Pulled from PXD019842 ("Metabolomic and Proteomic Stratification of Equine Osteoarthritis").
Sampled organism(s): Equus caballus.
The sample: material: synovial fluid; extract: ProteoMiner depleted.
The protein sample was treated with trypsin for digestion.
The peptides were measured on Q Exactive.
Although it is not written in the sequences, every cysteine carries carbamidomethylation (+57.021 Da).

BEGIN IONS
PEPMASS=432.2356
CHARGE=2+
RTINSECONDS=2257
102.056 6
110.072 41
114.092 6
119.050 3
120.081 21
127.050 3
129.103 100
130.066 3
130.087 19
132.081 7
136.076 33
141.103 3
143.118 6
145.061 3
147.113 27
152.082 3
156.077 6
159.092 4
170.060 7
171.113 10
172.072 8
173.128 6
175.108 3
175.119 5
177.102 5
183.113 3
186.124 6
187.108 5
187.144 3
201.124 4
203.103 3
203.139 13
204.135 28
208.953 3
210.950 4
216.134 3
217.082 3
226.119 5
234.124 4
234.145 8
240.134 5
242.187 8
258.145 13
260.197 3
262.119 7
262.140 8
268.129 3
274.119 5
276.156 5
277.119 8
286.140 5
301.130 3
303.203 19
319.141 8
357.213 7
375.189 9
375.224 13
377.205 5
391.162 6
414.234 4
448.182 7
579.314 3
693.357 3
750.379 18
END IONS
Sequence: IGNFEVGK (99%)
PTMs: none | Elemental formula: C39H62N10O12 | Theoretical neutral mass: 862.4549 Da | Precursor error: +2.1 ppm | Measured neutral mass: 862.457 Da | Residues whose order the peaks leave open: F4-E5
Identified fragments: 129.103 (y1-H2O), 204.135 (y2), 147.113 (y1), 120.081 (imm F), 130.087 (y1-NH3), 303.203 (y3), 750.379 (y7), 171.113 (b2), 319.141 (int GNF), 448.182 (int GNFE), 143.118 (a2), 391.162 (int NFE), 102.056 (imm E), 186.124 (y2-H2O), 187.108 (y2-NH3), 286.140 (int EVG), 414.234 (y4-H2O), 579.314 (y5), 268.129 (b3-NH3), 693.357 (y6)